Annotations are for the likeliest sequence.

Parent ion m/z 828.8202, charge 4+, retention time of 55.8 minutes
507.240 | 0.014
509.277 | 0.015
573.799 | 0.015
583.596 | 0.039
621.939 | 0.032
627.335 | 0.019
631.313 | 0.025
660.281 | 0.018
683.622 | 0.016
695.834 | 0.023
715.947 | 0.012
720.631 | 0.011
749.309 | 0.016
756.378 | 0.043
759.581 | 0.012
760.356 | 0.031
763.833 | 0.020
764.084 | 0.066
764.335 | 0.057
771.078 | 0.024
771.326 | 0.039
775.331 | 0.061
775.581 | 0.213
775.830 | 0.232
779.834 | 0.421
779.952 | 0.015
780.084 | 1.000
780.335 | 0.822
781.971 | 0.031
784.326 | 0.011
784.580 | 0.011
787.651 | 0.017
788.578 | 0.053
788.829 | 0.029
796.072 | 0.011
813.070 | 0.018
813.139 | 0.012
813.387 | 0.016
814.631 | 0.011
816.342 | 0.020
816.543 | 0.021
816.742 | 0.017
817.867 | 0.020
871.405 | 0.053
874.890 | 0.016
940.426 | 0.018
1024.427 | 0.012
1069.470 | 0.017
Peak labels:
* 509.277 = y6²⁺
* 573.799 = y7²⁺ +E
* 631.313 = y8²⁺ +D
* 695.834 = y9²⁺ +E
* 760.356 = y10²⁺ +E
* 507.240 = y10³⁺
* 817.867 = y11²⁺ +D
* 874.890 = y12²⁺ +N
* 583.596 = y12³⁺
* 621.939 = y13³⁺ +D
* 660.281 = y14³⁺ +D
* 715.947 = y15³⁺ +S(ph)
* 814.631 = y17³⁺ +S(ph)E
* 627.335 = b3 +(tmt)-SYF
* 756.378 = b4 +E
* 871.405 = b5 +D
* 1024.427 = y15-H3PO4²⁺
* 940.426 = b6-H3PO4
* 1069.470 = b7-H3PO4
Shortlist:
1) (tmt)-SYFEDS(ph)ES(ph)DDNDEEDEHRNSM(ox)K(tmt) (high, 90%)
Mods: a TMT 6/10/11-plex tag on the N-terminus, phosphorylation on S6, phosphorylation on S8, oxidation on M21 and a TMT 6/10/11-plex tag on K22
Formula: C122[13C]8H194N32[15N]2O61P2S
Calculated monoisotopic mass: 3311.2529 Da
Share of listed intensity explained: 12%
Backbone bonds with an ion: 13 of 21
From protein: Splicing factor 3B subunit 2, putative (PF3D7_1461600, Q8IKL7)
Position in protein: 109-130
Taxon: Plasmodium falciparum

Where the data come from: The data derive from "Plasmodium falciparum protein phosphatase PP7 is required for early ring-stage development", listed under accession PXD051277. The sample comes from Plasmodium falciparum 3D7. Sample conditions: strain: 3D7 DiCre PP7-HA:loxP; material: schizonts (saponin-lysed parasite pellet); medium: RPMI 1640 with Albumax II in human erythrocytes; extract: SMOAC phosphopeptide enrichment, basic reversed-phase fractionation; tmt channels: vehicle (DMSO) vs rapamycin-induced PP7 disruption, 5 each; fraction: fraction 4. The protease used was trypsin. Spectra were recorded on Orbitrap Eclipse using CID fragmentation.